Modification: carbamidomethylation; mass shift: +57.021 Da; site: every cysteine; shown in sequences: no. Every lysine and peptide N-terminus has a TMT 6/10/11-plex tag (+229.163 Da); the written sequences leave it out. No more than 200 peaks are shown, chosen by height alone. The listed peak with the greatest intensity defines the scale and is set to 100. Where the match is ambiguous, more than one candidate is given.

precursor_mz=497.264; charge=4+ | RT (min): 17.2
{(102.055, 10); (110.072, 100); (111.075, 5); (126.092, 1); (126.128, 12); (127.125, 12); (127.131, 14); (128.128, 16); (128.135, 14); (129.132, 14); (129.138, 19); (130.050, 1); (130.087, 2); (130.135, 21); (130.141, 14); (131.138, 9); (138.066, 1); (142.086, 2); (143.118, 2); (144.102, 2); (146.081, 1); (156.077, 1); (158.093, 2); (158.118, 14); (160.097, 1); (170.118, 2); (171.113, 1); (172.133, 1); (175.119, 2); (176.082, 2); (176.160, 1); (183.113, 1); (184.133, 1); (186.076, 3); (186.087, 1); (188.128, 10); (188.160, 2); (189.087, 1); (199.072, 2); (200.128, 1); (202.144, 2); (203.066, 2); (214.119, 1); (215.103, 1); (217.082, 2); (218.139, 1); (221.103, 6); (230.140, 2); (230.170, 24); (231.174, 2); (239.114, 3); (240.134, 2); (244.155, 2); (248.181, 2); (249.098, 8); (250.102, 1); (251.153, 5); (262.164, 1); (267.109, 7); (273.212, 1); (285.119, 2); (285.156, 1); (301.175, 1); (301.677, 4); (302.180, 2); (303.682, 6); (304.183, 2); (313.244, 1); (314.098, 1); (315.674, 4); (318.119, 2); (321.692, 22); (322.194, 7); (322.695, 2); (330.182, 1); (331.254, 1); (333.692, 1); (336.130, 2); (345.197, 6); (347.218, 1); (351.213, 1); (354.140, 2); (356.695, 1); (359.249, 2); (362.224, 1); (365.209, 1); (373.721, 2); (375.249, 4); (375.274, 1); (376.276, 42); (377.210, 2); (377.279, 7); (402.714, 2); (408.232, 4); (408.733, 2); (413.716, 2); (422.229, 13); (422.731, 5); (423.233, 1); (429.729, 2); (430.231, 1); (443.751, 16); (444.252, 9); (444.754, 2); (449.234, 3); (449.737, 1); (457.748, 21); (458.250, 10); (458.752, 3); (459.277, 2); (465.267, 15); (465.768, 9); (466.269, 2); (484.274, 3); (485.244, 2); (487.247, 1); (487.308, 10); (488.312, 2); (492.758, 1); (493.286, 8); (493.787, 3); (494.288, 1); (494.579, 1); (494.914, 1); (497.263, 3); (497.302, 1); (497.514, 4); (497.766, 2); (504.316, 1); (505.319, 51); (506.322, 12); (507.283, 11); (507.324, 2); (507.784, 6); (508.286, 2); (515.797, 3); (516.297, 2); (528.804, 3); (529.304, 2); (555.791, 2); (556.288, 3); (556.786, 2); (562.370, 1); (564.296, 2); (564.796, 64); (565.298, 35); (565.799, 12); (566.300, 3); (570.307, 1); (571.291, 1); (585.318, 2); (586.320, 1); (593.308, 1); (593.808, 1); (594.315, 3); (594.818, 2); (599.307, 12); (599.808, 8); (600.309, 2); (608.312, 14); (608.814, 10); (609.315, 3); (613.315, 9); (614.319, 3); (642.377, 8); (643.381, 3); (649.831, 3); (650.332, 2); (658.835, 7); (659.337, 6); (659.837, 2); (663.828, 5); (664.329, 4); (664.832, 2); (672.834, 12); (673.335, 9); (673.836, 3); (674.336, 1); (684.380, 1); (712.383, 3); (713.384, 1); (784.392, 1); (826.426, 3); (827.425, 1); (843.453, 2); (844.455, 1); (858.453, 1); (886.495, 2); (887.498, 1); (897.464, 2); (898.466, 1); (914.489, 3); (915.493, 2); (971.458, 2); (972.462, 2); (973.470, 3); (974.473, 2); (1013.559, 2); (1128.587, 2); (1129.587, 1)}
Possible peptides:
  DREVNAVDSEHEK (very high)
PTMs: only the fixed ones | Elemental formula: C77[13C]8H138N22[15N]2O30 | Calculated mass: 1985.0220 Da | Backbone bonds with an ion: 12 of 12 | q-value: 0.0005 | Source protein: Insulin-degrading enzyme (Ide, Q9JHR7) | Residues: 180-192 | Species: Mus musculus | Neutral mass: 1985.027 Da | Order taken from the database: none
Peak annotations:
376.276 → y1
505.319 → y2
642.377 → y3
321.692 → y3++
858.453 → y5
429.729 → y5++
973.470 → y6
487.247 → y6++
345.197 → b1
251.153 → b2++
315.674 → b3++
365.209 → b4++
843.453 → b5
422.229 → b5++
914.489 → b6
457.748 → b6++
1013.559 → b7
507.283 → b7++
1128.587 → b8
564.796 → b8++
608.312 → b9++
672.834 → b10++
494.579 → b11+++
359.249 → y1-NH3
487.308 → y2-H2O
244.155 → y2-H2O++
377.210 → y4-H2O++
484.274 → b2-NH3
613.315 → b3-NH3
712.383 → b4-NH3
356.695 → b4-NH3++
826.426 → b5-NH3
413.716 → b5-NH3++
897.464 → b6-NH3
449.234 → b6-NH3++
555.791 → b8-H2O++
556.288 → b8-NH3++
599.307 → b9-H2O++
663.828 → b10-H2O++
886.495 → a6
492.758 → precursor-H2O++++
497.263 → precursor++++
143.118 → internal-AV-CO
158.093 → internal-NA-CO
171.113 → internal-AV
186.087 → internal-NA
189.087 → internal-SE-CO
199.072 → internal-SE-H2O
203.066 → internal-DS
214.119 → internal-VN
215.103 → internal-VD
217.082 → internal-SE
239.114 → internal-EH-CO
249.098 → internal-EH-H2O
267.109 → internal-EH
285.156 → internal-VNA
336.130 → internal-SEH-H2O
354.140 → internal-SEH
102.055 → E immonium
110.072 → H immonium
230.170 → intact tag
126.128 → reporter ion
127.125 → reporter ion
127.131 → reporter ion
128.128 → reporter ion
128.135 → reporter ion
129.132 → reporter ion
129.138 → reporter ion
130.135 → reporter ion
130.141 → reporter ion
131.138 → reporter ion
111.075 → H immonium 13C
231.174 → intact tag 13C
250.102 → internal-EH-H2O 13C
322.194 → y3++ 13C
322.695 → y3++ 13C2
377.279 → y1 13C
422.731 → b5++ 13C
423.233 → b5++ 13C2
430.231 → y5++ 13C
449.737 → b6-NH3++ 13C
458.250 → b6++ 13C
458.752 → b6++ 13C2
488.312 → y2-H2O 13C
494.914 → b11+++ 13C
497.514 → precursor++++ 13C
497.766 → precursor++++ 13C2
506.322 → y2 13C
507.324 → y2 13C2
507.784 → b7++ 13C
508.286 → b7++ 13C2
556.786 → b8-NH3++ 13C
565.298 → b8++ 13C
565.799 → b8++ 13C2
566.300 → b8++ 13C3
599.808 → b9-H2O++ 13C
600.309 → b9-H2O++ 13C2
608.814 → b9++ 13C
609.315 → b9++ 13C2
614.319 → b3-NH3 13C
643.381 → y3 13C
664.329 → b10-H2O++ 13C
664.832 → b10-H2O++ 13C2
673.335 → b10++ 13C
673.836 → b10++ 13C2
674.336 → b10++ 13C3
713.384 → b4-NH3 13C
827.425 → b5-NH3 13C
844.455 → b5 13C
887.498 → a6 13C
898.466 → b6-NH3 13C
915.493 → b6 13C
974.473 → y6 13C
1129.587 → b8 13C

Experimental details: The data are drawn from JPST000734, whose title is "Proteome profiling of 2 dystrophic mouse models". Source species: Mus musculus. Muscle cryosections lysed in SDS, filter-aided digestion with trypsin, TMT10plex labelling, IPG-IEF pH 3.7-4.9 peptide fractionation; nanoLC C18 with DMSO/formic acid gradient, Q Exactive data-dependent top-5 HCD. Experimental condition: strain: C57BL/6 background; material: tibialis anterior muscle; health: mixed: healthy and Duchenne muscular dystrophy models; time: 80 weeks of age; multiplexed genotypes: wild type, mdx, mdx52 (3 mice each); fraction: IEF fraction 48. Enzyme: trypsin. The instrument in this experiment was Q Exactive; ions were fragmented by HCD.